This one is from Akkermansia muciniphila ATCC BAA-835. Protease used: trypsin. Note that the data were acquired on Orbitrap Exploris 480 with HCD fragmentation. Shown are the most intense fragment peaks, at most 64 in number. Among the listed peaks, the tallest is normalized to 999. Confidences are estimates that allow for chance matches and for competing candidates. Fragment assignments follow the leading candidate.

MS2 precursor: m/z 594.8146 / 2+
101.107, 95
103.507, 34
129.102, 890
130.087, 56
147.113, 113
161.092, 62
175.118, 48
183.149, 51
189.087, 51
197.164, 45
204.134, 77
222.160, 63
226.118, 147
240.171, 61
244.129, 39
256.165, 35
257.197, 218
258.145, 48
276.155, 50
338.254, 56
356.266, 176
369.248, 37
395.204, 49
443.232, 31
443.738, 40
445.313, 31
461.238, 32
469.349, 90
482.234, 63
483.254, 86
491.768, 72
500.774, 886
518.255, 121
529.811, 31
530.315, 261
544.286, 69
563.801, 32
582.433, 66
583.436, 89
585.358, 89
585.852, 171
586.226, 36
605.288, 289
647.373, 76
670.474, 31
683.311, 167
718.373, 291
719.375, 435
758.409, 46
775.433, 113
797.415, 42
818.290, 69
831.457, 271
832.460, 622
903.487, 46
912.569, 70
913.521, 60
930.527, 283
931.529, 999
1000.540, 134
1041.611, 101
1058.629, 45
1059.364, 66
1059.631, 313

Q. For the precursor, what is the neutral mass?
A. Taking the proton mass 1.00728 off the m/z and then multiplying by 2 gives 1187.615 Da.

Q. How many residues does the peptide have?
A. Peptide length = 11 residues.

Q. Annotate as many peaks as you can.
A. 129.102 is y1-H2O, 500.774 is y9++, 1000.540 is y9, 147.113 is y1, 775.433 is y7, 101.107 is immonium K, 204.134 is y2, 647.373 is y6, 491.768 is y9-H2O++, 544.286 is y10++, 161.092 is a2, 130.087 is y1-NH3, 189.087 is b2, 258.145 is a3, 903.487 is y8, 758.409 is y7-NH3, 443.738 is y8-NH3++, 445.313 is y4

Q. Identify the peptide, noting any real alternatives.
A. TSPQQSDKIGK - almost certain, 99%
Probable co-eluting peptide: KKVILSGGQEK, charge 2, m/z 593.86; its peaks: 257.197 is b2, 276.155 is y2, 356.266 is b3, 461.238 is y4, 469.349 is b4, 518.255 is y5, 582.433 is b5, 605.288 is y6, 718.373 is y7, 831.457 is y8, 930.527 is y9